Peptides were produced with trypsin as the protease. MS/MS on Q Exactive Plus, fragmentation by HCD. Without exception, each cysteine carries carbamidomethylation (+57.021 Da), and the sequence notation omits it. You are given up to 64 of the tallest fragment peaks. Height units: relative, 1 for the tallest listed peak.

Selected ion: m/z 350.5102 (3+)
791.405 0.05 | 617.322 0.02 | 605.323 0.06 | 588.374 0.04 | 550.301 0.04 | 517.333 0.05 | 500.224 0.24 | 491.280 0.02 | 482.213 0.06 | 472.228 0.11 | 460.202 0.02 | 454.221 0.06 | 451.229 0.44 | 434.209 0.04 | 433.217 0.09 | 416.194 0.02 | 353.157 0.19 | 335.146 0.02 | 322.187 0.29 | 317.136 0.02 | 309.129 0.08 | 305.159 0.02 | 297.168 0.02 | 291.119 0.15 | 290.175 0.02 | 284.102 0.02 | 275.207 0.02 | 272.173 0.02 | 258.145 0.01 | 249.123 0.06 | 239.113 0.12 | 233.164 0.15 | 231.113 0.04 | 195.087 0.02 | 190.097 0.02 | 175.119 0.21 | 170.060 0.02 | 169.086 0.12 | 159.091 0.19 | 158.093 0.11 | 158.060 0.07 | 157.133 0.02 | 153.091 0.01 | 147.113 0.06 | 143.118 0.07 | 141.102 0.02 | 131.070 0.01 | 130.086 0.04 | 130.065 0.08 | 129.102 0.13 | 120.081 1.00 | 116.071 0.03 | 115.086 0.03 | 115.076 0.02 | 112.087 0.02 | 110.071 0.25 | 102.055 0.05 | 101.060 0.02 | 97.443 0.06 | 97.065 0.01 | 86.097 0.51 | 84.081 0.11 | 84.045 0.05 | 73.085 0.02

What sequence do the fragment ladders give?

The neutral mass is 1048.509 Da for the 3+ precursor at m/z 350.5102.

y ions: C-terminus first, starting mass water plus a proton (19.018):
y1 175.119: +156.101 = R
y2 322.187: +147.068 = F
y3 451.229: +129.042 = E
y4 550.301: +99.072 = V
The last y ion falls 499.22 short of MH+, which corresponds to an unresolved gap

b ions: N-terminus first, starting mass one proton (1.007):
b2 239.113: +238.106 = a gap that fits H + T (order open)
b3 353.157: +114.044 = N
b4 500.224: +147.067 = F

The steps fix [gap 238.106]NFVEFR, where a mass stands for residues that they leave open.

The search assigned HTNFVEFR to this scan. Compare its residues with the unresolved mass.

Gap 238.106 -> HT (238.107)
The whole peptide comes to 1048.509 Da, against 1048.509 measured.

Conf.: secure
Explained peaks: Imm-E-H2O (84.045), Imm-E (102.055), Imm-H (110.071), Imm-R-NH3 (112.087), Imm-F (120.081), y1-NH3+ (158.093), y1+ (175.119), b2+ (239.113), y2-NH3+ (305.159), y2+ (322.187), b3-H2O+ (335.146), b3+ (353.157), y3-H2O+ (433.217), y3+ (451.229), a4+ (472.228), b4-H2O+ (482.213), b4+ (500.224), y4+ (550.301)